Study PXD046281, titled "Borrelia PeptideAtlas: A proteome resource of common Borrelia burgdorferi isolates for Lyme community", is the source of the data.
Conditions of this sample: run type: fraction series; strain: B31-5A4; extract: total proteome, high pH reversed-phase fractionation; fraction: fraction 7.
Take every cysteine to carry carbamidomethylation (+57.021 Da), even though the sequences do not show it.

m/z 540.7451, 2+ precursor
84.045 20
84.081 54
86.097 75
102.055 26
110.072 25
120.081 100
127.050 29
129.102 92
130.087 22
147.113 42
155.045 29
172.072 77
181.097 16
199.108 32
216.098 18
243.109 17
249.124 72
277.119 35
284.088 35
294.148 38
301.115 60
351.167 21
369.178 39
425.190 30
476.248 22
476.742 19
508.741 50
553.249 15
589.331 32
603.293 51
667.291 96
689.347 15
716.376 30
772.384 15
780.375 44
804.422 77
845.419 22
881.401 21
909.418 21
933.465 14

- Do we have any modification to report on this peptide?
  Yes, the peptide carries oxidation on M8.

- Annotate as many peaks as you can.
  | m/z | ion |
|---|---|
| 667.291 | y5 |
| 129.102 | y1-H2O |
| 172.072 | b2 |
| 86.097 | imm(L/I) |
| 301.115 | b3 |
| 84.081 | imm(K-NH3) |
| 603.293 | y5-CH4SO |
| 508.741 | precursor-CH4SO^2 |
| 780.375 | y6 |
| 147.113 | y1 |
| 294.148 | y2 |
| 284.088 | b3-NH3 |
| 716.376 | y6-CH4SO |
| 425.190 | y3 |
| 155.045 | b2-NH3 |
| 102.055 | imm(E) |
| 130.087 | y1-NH3 |
| 845.419 | y7-CH4SO |
| 909.418 | y7 |
| 84.045 | imm(E-H2O) |
| 243.109 | internal NQ |
| 553.249 | y4 |

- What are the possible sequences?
  #1 GNEINQMM[+15.9949]K: 90%
#2 GNEINQM[+15.9949]MK: 5%

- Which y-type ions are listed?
  y1, y2, y3, y4, y5, y6 and y7.

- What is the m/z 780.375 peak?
  m/z 780.375: y6, the last 6 residues (INQMMK), charge 1+.